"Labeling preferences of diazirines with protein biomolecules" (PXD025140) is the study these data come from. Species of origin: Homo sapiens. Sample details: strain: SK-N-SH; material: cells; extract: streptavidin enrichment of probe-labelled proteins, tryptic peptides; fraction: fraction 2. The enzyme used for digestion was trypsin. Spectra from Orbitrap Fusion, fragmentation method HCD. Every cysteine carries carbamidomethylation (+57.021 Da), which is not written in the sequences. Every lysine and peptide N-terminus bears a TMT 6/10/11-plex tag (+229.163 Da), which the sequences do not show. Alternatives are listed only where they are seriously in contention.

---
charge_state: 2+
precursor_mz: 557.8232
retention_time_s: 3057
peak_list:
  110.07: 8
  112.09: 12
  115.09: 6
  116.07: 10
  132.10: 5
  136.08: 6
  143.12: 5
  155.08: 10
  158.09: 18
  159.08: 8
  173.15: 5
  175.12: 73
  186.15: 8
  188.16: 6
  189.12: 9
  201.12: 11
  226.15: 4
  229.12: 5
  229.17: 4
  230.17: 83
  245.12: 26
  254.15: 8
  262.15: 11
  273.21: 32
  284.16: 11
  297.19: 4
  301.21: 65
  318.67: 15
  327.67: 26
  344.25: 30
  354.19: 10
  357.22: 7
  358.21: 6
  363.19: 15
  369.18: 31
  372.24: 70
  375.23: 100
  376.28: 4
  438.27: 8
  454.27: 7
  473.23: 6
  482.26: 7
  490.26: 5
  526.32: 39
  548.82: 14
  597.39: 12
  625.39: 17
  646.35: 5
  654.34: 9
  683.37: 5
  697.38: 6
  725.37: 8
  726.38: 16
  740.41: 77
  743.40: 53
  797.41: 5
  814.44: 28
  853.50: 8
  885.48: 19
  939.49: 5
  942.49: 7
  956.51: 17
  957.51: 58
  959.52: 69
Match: AAPGVDLSR, firm, 99%
Modifications: only the fixed ones
Chemical formula: C45[13C]4H84N13[15N]O15
Precursor error: -2.4 ppm
Intensity explained: 70%
Termini: one end was not made by the enzyme
Order not shown by the fragments: none
Identified fragments:
imm. R-NH3: 112.09
internal PG: 155.08
y1-NH3: 158.09
y1: 175.12
internal LS: 201.12
internal DL: 229.12
cleaved tag: 230.17
y2-NH3: 245.12
internal PGV: 254.15
y2: 262.15
a1: 273.21
b1: 301.21
a2: 344.25
y3-H2O: 357.22
y3-NH3: 358.21
internal PGVD: 369.18
b2: 372.24
y3: 375.23
y4-NH3: 473.23
internal PGVDL: 482.26
y4: 490.26
b4: 526.32
prec-H2O++: 548.82
a5: 597.39
b5: 625.39
y6: 646.35
y7-NH3: 726.38
b6: 740.41
y7: 743.40
y8-NH3: 797.41
y8: 814.44
b7: 853.50